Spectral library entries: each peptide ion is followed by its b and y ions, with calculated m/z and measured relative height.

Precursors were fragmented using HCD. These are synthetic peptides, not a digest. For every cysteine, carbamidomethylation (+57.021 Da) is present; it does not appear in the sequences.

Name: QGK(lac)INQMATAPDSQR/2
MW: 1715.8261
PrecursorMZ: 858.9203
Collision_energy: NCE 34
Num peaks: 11
175.1190 51 y1
186.0873 31 b2
303.1775 6 y2
390.2096 100 y3
499.2875 3 b4
505.2365 6 y4
609.7802 2 y11^2
1212.6041 3 b11
1327.6311 60 b12
1414.6631 4 b13
1542.7217 8 b14

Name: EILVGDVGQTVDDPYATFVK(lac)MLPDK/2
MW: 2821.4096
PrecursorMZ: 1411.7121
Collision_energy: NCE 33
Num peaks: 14
147.1128 13 y1
243.1339 69 b2
356.2180 47 b3
359.1925 100 y3
455.2864 14 b4
472.2766 23 y4
627.3348 12 b6
726.4033 11 b7
803.4332 19 y6
902.5016 19 y7
1221.6548 14 y10
1481.7709 50 y12
1596.7979 19 y13
1711.8247 15 y14

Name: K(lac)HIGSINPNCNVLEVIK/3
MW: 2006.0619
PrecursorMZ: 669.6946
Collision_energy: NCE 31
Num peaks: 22
147.1128 100 y1
260.1969 51 y2
338.1823 48 b2
359.2653 12 y3
411.7271 6 b7^2
451.2664 41 b3
460.2534 6 b8^2
488.3079 15 y4
508.2878 5 b4
517.2749 1 b9^2
544.7921 18 y9^2
595.3198 38 b5
601.3920 23 y5
700.4603 7 y6
703.8459 6 b12^2
708.4039 32 b6
814.5033 18 y7
822.4468 100 b7
824.9092 10 b14^2
919.4996 7 b8
974.5339 4 y8
1299.6726 2 y11

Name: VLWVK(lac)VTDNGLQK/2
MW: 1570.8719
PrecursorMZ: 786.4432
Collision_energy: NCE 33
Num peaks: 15
147.1128 33 y1
213.1598 36 b2
275.1714 18 y2
388.2554 13 y3
399.2391 38 b3
445.2769 13 y4
498.3075 7 b4
559.3198 33 y5
674.3468 25 y6
698.4236 9 b5
775.3945 71 y7
874.4629 74 y8
1074.5790 100 y9
1173.6473 56 y10
1359.7267 13 y11

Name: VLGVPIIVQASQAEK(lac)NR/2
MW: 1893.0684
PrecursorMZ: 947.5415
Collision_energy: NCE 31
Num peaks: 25
175.1190 9 y1
213.1598 44 b2
270.1812 100 b3
289.1619 9 y2
369.2496 13 b4
466.3024 1 b5
488.2463 1 y8^2
489.2780 7 y3
579.3865 7 b6
601.8098 1 y10^2
618.3206 10 y4
689.3577 9 y5
692.4705 1 b7
763.4203 7 y13^2
817.4163 11 y6
898.0073 1 y16^2
904.4483 25 y7
975.4854 26 y8
1077.6666 1 b11
1103.5439 34 y9
1202.6124 42 y10
1315.6964 18 y11
1428.7805 1 y12
1525.8333 77 y13
1681.9232 1 y15

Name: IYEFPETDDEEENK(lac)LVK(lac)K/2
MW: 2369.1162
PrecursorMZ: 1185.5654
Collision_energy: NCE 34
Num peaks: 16
147.1128 17 y1
277.1547 100 b2
347.2289 65 y2
406.1973 84 b3
446.2973 23 y3
559.3813 17 y4
759.4974 10 y5
873.5404 9 y6
909.4362 13 y14^2
1002.5830 12 y7
1131.6256 8 y8
1260.6682 15 y9
1375.6951 10 y10
1490.7220 8 y11
1591.7698 9 y12
1817.8651 20 y14

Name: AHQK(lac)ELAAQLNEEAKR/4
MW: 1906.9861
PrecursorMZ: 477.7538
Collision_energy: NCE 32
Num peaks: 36
105.0553 1 b2^2
175.1190 63 y1
187.6292 2 y3^2
209.1033 22 b2
211.4503 1 y5^3
269.1426 8 b4^2
287.1592 4 y7^3
303.2139 4 y2
316.6718 1 y5^2
333.6639 19 b5^2
337.1619 28 b3
353.5245 4 y9^3
373.6932 4 y6^2
374.2510 11 y3
377.2035 18 y10^3
390.2060 8 b6^2
426.2263 15 b11^3
430.2352 28 y7^2
469.2405 44 b12^3
503.2936 4 y4
529.7831 68 y9^2
537.2780 30 b4
621.8437 5 y11^2
632.3362 11 y5
638.8359 1 b11^2
666.3206 100 b5
686.3650 1 y12^2
746.3792 37 y6
779.4046 21 b6
786.4230 1 y13^2
850.4418 10 b7
850.4523 10 y14^2
859.4632 51 y7
921.4789 4 b8
987.5218 7 y8
1058.5588 1 y9

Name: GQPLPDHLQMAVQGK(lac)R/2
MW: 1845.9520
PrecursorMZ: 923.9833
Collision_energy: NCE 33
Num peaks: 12
175.1190 94 y1
186.0873 54 b2
283.1401 19 b3
375.2350 14 y2
396.2242 13 b4
432.2565 45 y3
493.2769 18 b5
560.3151 69 y4
644.3293 9 b12^2
659.3835 59 y5
730.4206 100 y6
895.4725 6 y15^2

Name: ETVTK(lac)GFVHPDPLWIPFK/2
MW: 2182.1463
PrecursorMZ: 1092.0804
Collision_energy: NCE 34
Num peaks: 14
147.1128 36 y1
294.1812 31 y2
330.1660 5 b3
391.2340 100 y3
504.3181 17 y4
631.3297 7 b5
900.5342 17 y7
1071.5469 18 b9
1112.6139 8 y9
1283.6266 24 b11
1493.7634 11 b13
1495.8097 8 y12
1679.8428 16 b14
1792.9269 7 b15

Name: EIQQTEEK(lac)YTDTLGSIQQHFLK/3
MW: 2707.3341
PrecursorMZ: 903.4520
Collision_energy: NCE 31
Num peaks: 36
147.1128 44 y1
204.1363 8 y3^2
243.1339 18 b2
260.1969 41 y2
371.1925 49 b3
400.7243 9 y6^2
407.2653 18 y3
499.2511 15 b4
529.2931 15 y9^2
544.3242 34 y4
585.8351 29 y10^2
600.2988 12 b5
611.2853 2 b9^2
636.3589 8 y11^2
672.3828 55 y5
719.3226 2 b11^2
744.3963 34 y13^2
769.8465 5 b12^2
800.4413 43 y6
825.9279 26 y14^2
858.3840 11 b7
913.5254 16 y7
925.9860 19 y15^2
990.5073 13 y16^2
1000.5574 31 y8
1055.0286 6 y17^2
1057.5789 100 y9
1105.5524 14 y18^2
1170.6630 43 y10
1225.0795 3 b20^2
1271.7107 16 y11
1322.6111 2 b10
1386.7375 9 y12
1437.6379 1 b11
1487.7853 20 y13
1650.8486 12 y14

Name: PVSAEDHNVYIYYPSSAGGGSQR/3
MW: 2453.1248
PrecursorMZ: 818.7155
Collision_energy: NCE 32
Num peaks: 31
175.1190 33 y1
197.1284 15 b2
284.1605 10 b3
355.1976 3 b4
425.6881 8 b8^2
447.2310 12 y4
452.2176 33 y10^2
475.2223 42 b9^2
504.2525 12 y5
533.7493 1 y11^2
556.7540 25 b10^2
561.2739 20 y6
613.2960 3 b11^2
632.3110 10 y7
719.3431 17 y8
736.3260 2 b7
806.3751 15 y9
850.3690 4 b8
859.9103 2 y16^2
903.4279 100 y10
947.4363 2 b17^2
949.4374 23 b9
1004.4578 1 b19^2
1066.4912 19 y11
1085.9930 5 y20^2
1112.5007 24 b10
1225.5848 20 b11
1229.5546 7 y12
1342.6385 2 y13
1551.7114 5 b13
1718.8132 2 y16